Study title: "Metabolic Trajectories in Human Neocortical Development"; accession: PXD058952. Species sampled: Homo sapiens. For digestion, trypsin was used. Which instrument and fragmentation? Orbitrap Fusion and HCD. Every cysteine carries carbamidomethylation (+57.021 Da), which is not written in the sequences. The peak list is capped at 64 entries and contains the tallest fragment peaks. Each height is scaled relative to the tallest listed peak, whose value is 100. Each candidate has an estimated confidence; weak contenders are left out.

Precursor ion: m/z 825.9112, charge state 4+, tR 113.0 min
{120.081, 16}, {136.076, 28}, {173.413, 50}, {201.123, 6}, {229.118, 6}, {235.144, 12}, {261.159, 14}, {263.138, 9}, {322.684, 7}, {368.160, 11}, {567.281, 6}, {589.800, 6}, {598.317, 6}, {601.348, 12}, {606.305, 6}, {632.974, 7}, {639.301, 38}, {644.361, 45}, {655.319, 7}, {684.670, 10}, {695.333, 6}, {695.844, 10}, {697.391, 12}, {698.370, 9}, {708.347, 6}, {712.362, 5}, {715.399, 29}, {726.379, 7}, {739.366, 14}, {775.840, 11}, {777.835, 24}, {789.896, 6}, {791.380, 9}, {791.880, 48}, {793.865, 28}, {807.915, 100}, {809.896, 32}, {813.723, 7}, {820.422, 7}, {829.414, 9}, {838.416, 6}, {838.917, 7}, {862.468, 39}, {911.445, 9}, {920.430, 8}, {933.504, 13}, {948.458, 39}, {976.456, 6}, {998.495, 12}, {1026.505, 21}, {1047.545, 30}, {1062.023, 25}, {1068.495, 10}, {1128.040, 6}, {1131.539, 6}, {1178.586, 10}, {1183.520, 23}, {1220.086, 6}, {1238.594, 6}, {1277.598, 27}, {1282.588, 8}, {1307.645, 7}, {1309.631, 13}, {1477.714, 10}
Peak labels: y6 = 644.361, y6^2+ = 322.684, y7 = 715.399, y8 = 862.468, y9 = 933.504, y10 = 1047.545, y11 = 1178.586, y11^2+ = 589.800, b2 = 263.138, b11 = 1238.594, b12 = 1309.631, b12^2+ = 655.319, b14 = 1477.714, b14^2+ = 739.366, b16^2+ = 838.416, b18^2+ = 948.458, b20^2+ = 1026.505, b20^3+ = 684.670, b21^2+ = 1062.023, b21^3+ = 708.347, b24^2+ = 1220.086, b24^3+ = 813.723, y2-NH3 = 201.123, y7-H2O = 697.391, y7-NH3 = 698.370, b16-H2O^2+ = 829.414, a2 = 235.144, imm(F) = 120.081, imm(Y) = 136.076, b16^2+ iso1 = 838.917
Call: VYAADPYHHALAPAPTYGVGAMNAFAPLTDAK [probable, 90%]
Modifications: none; Molecular formula: C152H222N38O43S; Intensity explained: 45%; From protein: RNA binding protein fox-1 homolog 1 (RBFOX1, Q9NWB1); Location: 336-367; Protein's organism: Homo sapiens; Order taken from the database: V1-Y2, A3-L11, P13-A14, P15-T16, Y17-G18, V19-G20, P27-K32